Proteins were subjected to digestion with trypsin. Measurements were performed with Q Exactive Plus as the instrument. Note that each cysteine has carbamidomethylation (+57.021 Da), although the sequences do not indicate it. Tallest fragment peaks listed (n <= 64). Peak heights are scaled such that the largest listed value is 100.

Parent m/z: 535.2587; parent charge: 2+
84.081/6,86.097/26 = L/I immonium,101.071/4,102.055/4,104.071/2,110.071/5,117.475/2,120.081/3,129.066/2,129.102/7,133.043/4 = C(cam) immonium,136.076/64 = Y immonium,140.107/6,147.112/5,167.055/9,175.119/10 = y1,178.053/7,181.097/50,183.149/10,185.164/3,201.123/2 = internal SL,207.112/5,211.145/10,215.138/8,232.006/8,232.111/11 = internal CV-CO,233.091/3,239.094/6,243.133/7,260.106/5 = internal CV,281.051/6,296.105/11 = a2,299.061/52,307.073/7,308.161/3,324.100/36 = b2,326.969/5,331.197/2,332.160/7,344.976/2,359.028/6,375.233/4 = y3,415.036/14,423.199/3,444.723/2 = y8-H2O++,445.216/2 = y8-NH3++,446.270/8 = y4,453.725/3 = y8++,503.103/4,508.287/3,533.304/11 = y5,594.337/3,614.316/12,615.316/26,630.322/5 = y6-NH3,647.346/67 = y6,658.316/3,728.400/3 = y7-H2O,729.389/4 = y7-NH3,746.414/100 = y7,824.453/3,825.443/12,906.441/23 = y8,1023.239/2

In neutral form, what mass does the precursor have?
Evaluating 2 × (m/z − 1.00728) gives 1068.503 Da.

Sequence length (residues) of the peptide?
9 residues long.

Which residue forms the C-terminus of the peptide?
That is arginine (R).

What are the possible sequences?
YCVNSASLR - almost certain, 99%